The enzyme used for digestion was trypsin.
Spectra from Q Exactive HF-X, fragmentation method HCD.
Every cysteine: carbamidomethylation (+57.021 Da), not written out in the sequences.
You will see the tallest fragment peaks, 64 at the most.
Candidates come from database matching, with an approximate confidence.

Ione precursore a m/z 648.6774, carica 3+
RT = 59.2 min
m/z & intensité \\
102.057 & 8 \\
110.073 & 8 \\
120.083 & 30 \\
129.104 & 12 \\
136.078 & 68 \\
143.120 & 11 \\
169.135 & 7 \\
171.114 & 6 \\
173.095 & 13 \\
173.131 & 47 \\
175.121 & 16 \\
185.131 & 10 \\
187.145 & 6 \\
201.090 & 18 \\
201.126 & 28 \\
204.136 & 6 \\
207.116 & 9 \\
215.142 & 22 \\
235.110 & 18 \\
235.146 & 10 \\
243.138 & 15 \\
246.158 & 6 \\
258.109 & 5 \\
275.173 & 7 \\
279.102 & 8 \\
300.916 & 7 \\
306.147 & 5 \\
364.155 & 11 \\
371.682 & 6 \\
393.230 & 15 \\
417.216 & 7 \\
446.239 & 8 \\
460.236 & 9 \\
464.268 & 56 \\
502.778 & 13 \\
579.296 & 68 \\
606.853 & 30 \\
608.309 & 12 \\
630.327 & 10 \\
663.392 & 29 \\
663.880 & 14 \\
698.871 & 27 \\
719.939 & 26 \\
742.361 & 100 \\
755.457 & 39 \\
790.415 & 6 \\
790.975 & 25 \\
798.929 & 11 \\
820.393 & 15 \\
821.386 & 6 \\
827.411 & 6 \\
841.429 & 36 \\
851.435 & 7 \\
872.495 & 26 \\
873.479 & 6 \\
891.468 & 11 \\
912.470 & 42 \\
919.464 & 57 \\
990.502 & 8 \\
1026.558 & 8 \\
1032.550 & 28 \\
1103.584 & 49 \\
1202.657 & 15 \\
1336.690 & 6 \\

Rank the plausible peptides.
LELDHPDVIAVYDAFAR - confident, 99%

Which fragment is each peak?
- y1, 175.121
- y2, 246.158
- y3, 393.230
- y4, 464.268
- y5, 579.296
- y6, 742.361
- y6^2, 371.682
- y7, 841.429
- y8, 912.470
- y15^2, 851.435
- b2, 243.138
- b5, 608.309
- b7, 820.393
- b8, 919.464
- b8^2, 460.236
- b9, 1032.550
- b10, 1103.584
- b11, 1202.657
- a2, 215.142
- a8, 891.468
- int AV-28, 143.120
- int AV, 171.114
- int IA, 185.131
- int YD, 279.102
- E immonium, 102.057
- H immonium, 110.073
- F immonium, 120.083
- Y immonium, 136.078

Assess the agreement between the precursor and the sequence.
Referenced to the computed m/z of 648.6669, the error is +16.2 ppm.

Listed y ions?
y1, y2, y3, y4, y5, y6, y7, y8 and y15.